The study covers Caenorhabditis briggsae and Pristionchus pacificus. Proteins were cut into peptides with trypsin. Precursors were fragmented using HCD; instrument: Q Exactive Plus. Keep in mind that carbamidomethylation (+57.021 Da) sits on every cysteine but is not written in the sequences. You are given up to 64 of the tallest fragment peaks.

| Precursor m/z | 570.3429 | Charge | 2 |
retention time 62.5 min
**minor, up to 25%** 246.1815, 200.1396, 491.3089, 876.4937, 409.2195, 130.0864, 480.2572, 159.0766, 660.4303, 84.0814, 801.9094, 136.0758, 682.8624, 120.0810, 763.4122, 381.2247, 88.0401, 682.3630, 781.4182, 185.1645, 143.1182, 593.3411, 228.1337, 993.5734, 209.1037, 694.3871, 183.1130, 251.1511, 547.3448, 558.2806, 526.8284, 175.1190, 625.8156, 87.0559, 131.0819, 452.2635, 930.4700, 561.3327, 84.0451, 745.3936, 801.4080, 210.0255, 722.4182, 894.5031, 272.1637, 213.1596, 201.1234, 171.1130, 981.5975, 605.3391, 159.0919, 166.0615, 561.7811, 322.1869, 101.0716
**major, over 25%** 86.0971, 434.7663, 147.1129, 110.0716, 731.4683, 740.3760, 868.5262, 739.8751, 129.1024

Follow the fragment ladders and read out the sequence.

Precursor at m/z 570.3429 and 2+, hence neutral mass 1138.671 Da.

y ladder as read from the C-terminus, with water plus a proton (19.018) as the base:
y1 147.1129: +128.0951 = K
y2 246.1815: +99.0686 = V
y 547.3448: +301.1633 = residues left unassigned
y 660.4303: +113.0855 = L/I
y 731.4683: +71.0380 = A
y 868.5262: +137.0579 = H
Whole peptide (MH+) minus the last y ion: 271.15 = residues left unassigned

b series | from N-terminus | start H+ (1.007):
b2 159.0766: +158.0693 = maybe A + S, or G + T; order not shown
b3 272.1637: +113.0871 = L/I
b4 409.2195: +137.0558 = H
b5 480.2572: +71.0377 = A
b6 593.3411: +113.0839 = L/I
b7 694.3871: +101.0460 = T
b8 781.4182: +87.0311 = S
b9 894.5031: +113.0849 = L/I
b10 993.5734: +99.0703 = V
Gap between the last b ion and the whole peptide (MH+, less water): 128.09 = K

Combined: <158.0693>LHALTSLVK. These steps give only the mass of each gap. Mass does not tell L from I, so L stands for either.

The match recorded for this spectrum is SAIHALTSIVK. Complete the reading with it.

158.0693 = SA (calculated 158.069)
Total: 1138.671 Da calculated, 1138.671 Da from the precursor.

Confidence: confident, 99%
Explained peaks: {"imm. K-NH3": 84.0814, "imm. L/I": 86.0971, "imm. H": 110.0716, "y1-H2O": 129.1024, "y1-NH3": 130.0864, "a2": 131.0819, "y1": 147.1129, "b2": 159.0766, "internal SI-H2O": 183.1130, "internal IV-CO": 185.1645, "internal SI": 201.1234, "internal HA": 209.1037, "internal IV": 213.1596, "y2": 246.1815, "internal IH": 251.1511, "b3": 272.1637, "internal AIH": 322.1869, "a4": 381.2247, "b4": 409.2195, "y8^2+": 434.7663, "a5": 452.2635, "b5": 480.2572, "y9^2+": 491.3089, "y10^2+": 526.8284, "y5": 547.3448, "precursor-H2O^2+": 561.3327, "b6": 593.3411, "y6": 660.4303, "b7": 694.3871, "y7": 731.4683, "b8-H2O": 763.4122, "b8": 781.4182, "y8": 868.5262, "b9-H2O": 876.4937, "b9": 894.5031, "b10": 993.5734}